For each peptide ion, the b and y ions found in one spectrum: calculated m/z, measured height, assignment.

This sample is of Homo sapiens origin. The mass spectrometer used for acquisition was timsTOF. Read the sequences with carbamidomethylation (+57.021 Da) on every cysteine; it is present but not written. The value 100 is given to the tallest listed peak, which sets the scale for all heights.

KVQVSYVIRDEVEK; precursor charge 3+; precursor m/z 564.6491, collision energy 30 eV
```
m/z:276.155 intensity:39 assignment:y2
m/z:356.229 intensity:47 assignment:b3
m/z:375.224 intensity:32 assignment:y3
m/z:455.298 intensity:46 assignment:b4
m/z:494.277 intensity:84 assignment:y8 2+
m/z:504.266 intensity:56 assignment:y4
m/z:537.327 intensity:50 assignment:b9 2+
m/z:619.325 intensity:52 assignment:y10 2+
m/z:659.362 intensity:43 assignment:b11 2+
m/z:668.859 intensity:75 assignment:y11 2+
m/z:705.393 intensity:27 assignment:b6
m/z:708.896 intensity:32 assignment:b12 2+
m/z:732.888 intensity:86 assignment:y12 2+
m/z:773.417 intensity:100 assignment:b13 2+
m/z:782.422 intensity:68 assignment:y13 2+
m/z:804.461 intensity:54 assignment:b7
m/z:888.479 intensity:37 assignment:y7
m/z:987.547 intensity:28 assignment:y8
m/z:1237.642 intensity:30 assignment:y10
```

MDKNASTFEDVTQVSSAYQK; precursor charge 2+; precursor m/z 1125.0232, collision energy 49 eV
```
m/z:375.170 intensity:21 assignment:b3
m/z:560.250 intensity:26 assignment:b5
m/z:596.304 intensity:59 assignment:y5
m/z:647.282 intensity:44 assignment:b6
m/z:683.336 intensity:83 assignment:y6
m/z:748.329 intensity:58 assignment:b7
m/z:782.404 intensity:42 assignment:y7
m/z:895.398 intensity:47 assignment:b8
m/z:1011.511 intensity:100 assignment:y9
m/z:1139.467 intensity:59 assignment:b10
```

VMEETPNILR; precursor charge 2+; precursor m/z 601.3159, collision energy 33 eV
```
m/z:288.203 intensity:35 assignment:y2
m/z:401.287 intensity:40 assignment:y3
m/z:489.201 intensity:76 assignment:b4
m/z:515.330 intensity:58 assignment:y4
m/z:590.249 intensity:19 assignment:b5
m/z:612.383 intensity:100 assignment:y5
m/z:713.430 intensity:50 assignment:y6
m/z:842.473 intensity:45 assignment:y7
m/z:914.429 intensity:15 assignment:b8
m/z:971.516 intensity:67 assignment:y8
m/z:1102.556 intensity:40 assignment:y9
```

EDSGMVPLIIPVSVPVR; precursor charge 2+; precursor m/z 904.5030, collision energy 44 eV
```
m/z:371.240 intensity:100 assignment:y3
m/z:389.130 intensity:46 assignment:b4
m/z:520.171 intensity:35 assignment:b5
m/z:619.239 intensity:42 assignment:b6
m/z:716.292 intensity:35 assignment:b7
m/z:753.462 intensity:26 assignment:y7
m/z:866.546 intensity:25 assignment:y8
m/z:942.460 intensity:34 assignment:b9
m/z:979.630 intensity:31 assignment:y9
m/z:1189.767 intensity:30 assignment:y11
m/z:1288.835 intensity:40 assignment:y12
```

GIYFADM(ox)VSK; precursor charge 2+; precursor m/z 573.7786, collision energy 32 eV
```
m/z:334.176 intensity:39 assignment:b3
m/z:480.249 intensity:36 assignment:y4
m/z:595.276 intensity:57 assignment:y5
m/z:666.313 intensity:41 assignment:y6
m/z:667.309 intensity:46 assignment:b6
m/z:813.381 intensity:100 assignment:y7
m/z:814.344 intensity:12 assignment:b7
m/z:976.444 intensity:78 assignment:y8
```